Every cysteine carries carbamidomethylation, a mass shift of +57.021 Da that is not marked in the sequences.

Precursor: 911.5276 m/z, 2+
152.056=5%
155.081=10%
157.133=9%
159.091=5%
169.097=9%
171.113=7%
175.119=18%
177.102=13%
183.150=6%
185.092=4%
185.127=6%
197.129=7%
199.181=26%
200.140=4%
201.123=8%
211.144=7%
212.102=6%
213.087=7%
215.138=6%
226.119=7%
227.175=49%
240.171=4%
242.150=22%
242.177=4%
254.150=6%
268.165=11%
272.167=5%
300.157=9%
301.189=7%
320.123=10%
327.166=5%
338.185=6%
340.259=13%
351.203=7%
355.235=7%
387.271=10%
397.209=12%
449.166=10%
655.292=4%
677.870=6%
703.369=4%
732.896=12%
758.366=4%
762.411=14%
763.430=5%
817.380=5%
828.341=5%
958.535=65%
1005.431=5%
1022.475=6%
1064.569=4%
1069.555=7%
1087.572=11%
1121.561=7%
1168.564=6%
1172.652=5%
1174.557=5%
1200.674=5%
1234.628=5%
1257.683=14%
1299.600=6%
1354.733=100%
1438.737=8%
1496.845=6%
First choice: ILIQPGLEPVPYDVIR
ID confidence: 99%
Other contenders: -
Elemental formula: C86H140N20O23 | Bond coverage: 9 of 15 | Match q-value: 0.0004 | Protein match: Extra-cytoplasmic Solute Receptor (bug, Q1LI94) | Organism: Cupriavidus metallidurans | Neutral mass: 1821.041 Da | Specificity: one end was not made by the enzyme | Order not fixed by the main ion series: G6-L7, P9-V10, P11-D13, V14-I15
Peak identities: 175.12 -> y1, 387.27 -> y3, 762.41 -> y6, 958.54 -> y8, 1087.57 -> y9, 1257.68 -> y11, 1354.73 -> y12, 677.87 -> y12 2+, 227.18 -> b2, 340.26 -> b3, 732.90 -> y13-H2O 2+, 199.18 -> a2, 155.08 -> int. PG, 171.11 -> int. GL, 197.13 -> int. PV, 226.12 -> int. QP, 242.15 -> int. IQ, 268.17 -> int. PGL, 300.16 -> int. GLE, 355.24 -> int. LIQ, 397.21 -> int. PGLE

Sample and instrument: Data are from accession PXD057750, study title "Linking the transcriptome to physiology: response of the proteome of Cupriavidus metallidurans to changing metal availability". Species: Cupriavidus metallidurans CH34. Conditions of this sample: medium: Tris-buffered mineral salt medium with sodium gluconate. The digesting enzyme was trypsin. Instrument used: Orbitrap Exploris 480. Fragmentation used: HCD.